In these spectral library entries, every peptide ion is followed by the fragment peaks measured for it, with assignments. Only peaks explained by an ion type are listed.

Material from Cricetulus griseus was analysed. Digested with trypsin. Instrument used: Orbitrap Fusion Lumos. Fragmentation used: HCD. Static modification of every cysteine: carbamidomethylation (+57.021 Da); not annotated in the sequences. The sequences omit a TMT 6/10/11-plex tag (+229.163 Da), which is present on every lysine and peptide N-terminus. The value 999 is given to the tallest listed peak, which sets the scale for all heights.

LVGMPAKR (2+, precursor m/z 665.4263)
'175.119': 320 <y1>
'230.170': 999 <intact tag>
'315.260': 199 <a1>
'343.255': 329 <b1>
'442.323': 122 <b2>
'499.345': 121 <b3>
'630.385': 120 <b4>
'683.440': 101 <y4-NH3>
'700.467': 123 <y4>
'888.529': 136 <y6>
'987.598': 120 <y7>
Confidence: firm, 98%

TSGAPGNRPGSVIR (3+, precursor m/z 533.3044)
'158.093': 157 <y1-NH3>
'175.119': 999 <y1>
'230.170': 755 <intact tag>
'475.272': 159 <b3>
'485.767': 155 <b8 2+>
'518.288': 111 <y10-NH3 2+>
'518.315': 177 <a4>
'546.309': 365 <b4>
'606.321': 203 <b11 2+>
'628.378': 504 <y6>
'647.347': 90 <b12-NH3 2+>
'655.856': 192 <b12 2+>
'700.383': 95 <b6>
'1035.569': 172 <y10-NH3>
Confidence: firm, 99%

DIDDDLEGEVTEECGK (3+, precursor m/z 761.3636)
'183.113': 54 <int(VT-H2O)>
'187.071': 104 <int(EG)>
'201.123': 45 <int(VT)>
'203.103': 58 <int(TE-CO)>
'213.087': 35 <int(TE-H2O)>
'230.170': 225 <intact tag>
'231.097': 79 <int(TE)>
'297.168': 42 <y3 2+>
'345.198': 85 <b1>
'376.276': 147 <y1>
'433.297': 386 <y2>
'458.281': 62 <b2>
'573.308': 141 <b3>
'593.328': 393 <y3>
'688.335': 177 <b4>
'704.360': 72 <y4-H2O>
'722.371': 300 <y4>
'803.362': 999 <b5>
'833.403': 51 <y5-H2O>
'851.413': 161 <y5>
'888.453': 49 <a6>
'916.446': 392 <b6>
'952.460': 285 <y6>
'1017.494': 56 <a7>
'1045.489': 279 <b7>
'1051.530': 62 <y7>
'1102.510': 233 <b8>
'1203.557': 104 <a9>
'1231.553': 310 <b9>
Confidence: firm, 99%